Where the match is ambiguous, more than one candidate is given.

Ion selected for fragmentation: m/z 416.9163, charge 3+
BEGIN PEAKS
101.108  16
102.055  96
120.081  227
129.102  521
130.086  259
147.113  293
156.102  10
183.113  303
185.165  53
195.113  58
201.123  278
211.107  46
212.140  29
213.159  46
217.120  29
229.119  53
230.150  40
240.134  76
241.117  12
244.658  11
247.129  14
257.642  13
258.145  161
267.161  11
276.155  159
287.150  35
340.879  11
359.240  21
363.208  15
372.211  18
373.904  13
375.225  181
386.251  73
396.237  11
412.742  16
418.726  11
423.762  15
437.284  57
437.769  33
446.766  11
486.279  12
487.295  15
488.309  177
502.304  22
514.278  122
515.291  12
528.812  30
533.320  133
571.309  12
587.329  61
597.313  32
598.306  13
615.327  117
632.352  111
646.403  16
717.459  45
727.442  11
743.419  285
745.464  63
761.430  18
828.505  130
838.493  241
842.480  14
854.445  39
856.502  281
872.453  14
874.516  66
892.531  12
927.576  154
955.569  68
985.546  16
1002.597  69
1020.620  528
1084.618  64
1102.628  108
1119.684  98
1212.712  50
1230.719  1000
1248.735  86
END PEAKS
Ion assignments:
147.113,y1
276.155,y2
375.225,y3
488.309,y4
244.658,y4++
717.459,y6
437.284,y7++
1020.620,y8
340.879,y8+++
1119.684,y9
373.904,y9+++
229.119,b2
761.430,b6
874.516,b7
487.295,b8++
1102.628,b9
129.102,y1-H2O
130.086,y1-NH3
258.145,y2-H2O
502.304,y8-NH3++
211.107,b2-H2O
514.278,b4-H2O
257.642,b4-H2O++
615.327,b5-H2O
743.419,b6-H2O
372.211,b6-H2O++
856.502,b7-H2O
955.569,b8-H2O
1084.618,b9-H2O
102.055,a1
201.123,a2
1248.735,parent
185.165,internal IV-CO
212.140,internal TK-H2O
213.159,internal IV
230.150,internal TK
386.251,internal RTK
533.320,internal FRTK
101.108,immonium K
120.081,immonium F
Proposed peptide: EVFRTKIVEK (0.99)
Modified residues: none; Formula: C57H97N15O16; Calculated mass: 1247.7238 Da; Precursor mass error: +2.6 ppm; Protein match: Ras GTPase-activating protein 3 (RASA3, Q14644); Residues: 46-55; Species: Homo sapiens; Order taken from the database: T5-K6

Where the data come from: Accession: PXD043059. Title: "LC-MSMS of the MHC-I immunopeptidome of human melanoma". Derived from Homo sapiens. Sample details: extract: MHC class I immunoprecipitated peptides. Measurement was carried out with no protease digestion. The measurements were made on orbitrap.